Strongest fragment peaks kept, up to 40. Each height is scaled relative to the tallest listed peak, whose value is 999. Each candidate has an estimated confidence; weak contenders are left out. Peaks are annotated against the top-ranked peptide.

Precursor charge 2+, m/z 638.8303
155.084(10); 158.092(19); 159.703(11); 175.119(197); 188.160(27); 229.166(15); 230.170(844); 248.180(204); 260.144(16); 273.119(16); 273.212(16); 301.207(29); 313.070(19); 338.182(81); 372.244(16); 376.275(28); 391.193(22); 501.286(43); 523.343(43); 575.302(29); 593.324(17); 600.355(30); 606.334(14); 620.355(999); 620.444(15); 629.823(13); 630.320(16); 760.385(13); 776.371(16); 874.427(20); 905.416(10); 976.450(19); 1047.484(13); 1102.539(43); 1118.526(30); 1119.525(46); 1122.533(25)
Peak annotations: 230.170 = whole tag; 175.119 = y1; 501.286 = b3; 1102.539 = b8; 600.355 = b4; 301.207 = b1; 874.427 = b6; 976.450 = y8; 158.092 = y1-NH3; 273.119 = y2-NH3; 372.244 = b2; 776.371 = y6; 273.212 = a1; 630.320 = precursor-NH3(2+); 629.823 = precursor-H2O(2+); 760.385 = b5; 905.416 = y7
Call: [TMT6plex]-AAEVC[Carbamidomethyl]NLDR
Confidence: almost certain
Runners-up: none found
Mods: a TMT 6/10/11-plex tag on the N-terminus and carbamidomethylation on C5
Elemental formula: C49[13C]4H90N15[15N]O18S
Calculated mass: 1275.6444 Da
Share of listed intensity explained: 45%
Backbone bonds with an ion: 7 of 8
Taxon: Oceanidesulfovibrio marinus
Neutral mass: 1275.646 Da
Order taken from the database: L7-D8

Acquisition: The sample derives from Oceanidesulfovibrio marinus. Sample details: run type: fraction series; strain: CS1; material: cells. Cleaved with trypsin. Spectra were recorded on Q Exactive Plus using HCD fragmentation.